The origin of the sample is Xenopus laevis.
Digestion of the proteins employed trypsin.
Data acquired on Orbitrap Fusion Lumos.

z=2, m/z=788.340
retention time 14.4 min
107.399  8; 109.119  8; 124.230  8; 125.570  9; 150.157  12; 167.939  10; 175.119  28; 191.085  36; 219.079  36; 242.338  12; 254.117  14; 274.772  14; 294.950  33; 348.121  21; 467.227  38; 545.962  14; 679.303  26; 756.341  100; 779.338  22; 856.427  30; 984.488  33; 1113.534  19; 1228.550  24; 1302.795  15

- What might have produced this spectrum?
  M[+15.9949]AEDEQFNKYER (0.99)

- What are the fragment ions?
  [(175.119, "y1"), (191.085, "a2"), (219.079, "b2"), (348.121, "b3"), (467.227, "y3"), (679.303, "y10^2"), (756.341, "prec-64^2"), (779.338, "prec-18^2"), (856.427, "y6"), (984.488, "y7"), (1113.534, "y8"), (1228.550, "y9")]

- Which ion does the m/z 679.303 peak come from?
  Peak at m/z 679.303, assigned y10^2: the last 10 residues (EDEQFNKYER), charge 2+.

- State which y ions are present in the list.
  y1, y3, y6, y7, y8, y9 and y10.

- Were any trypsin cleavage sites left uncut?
  The number of missed sites is 1: after K9.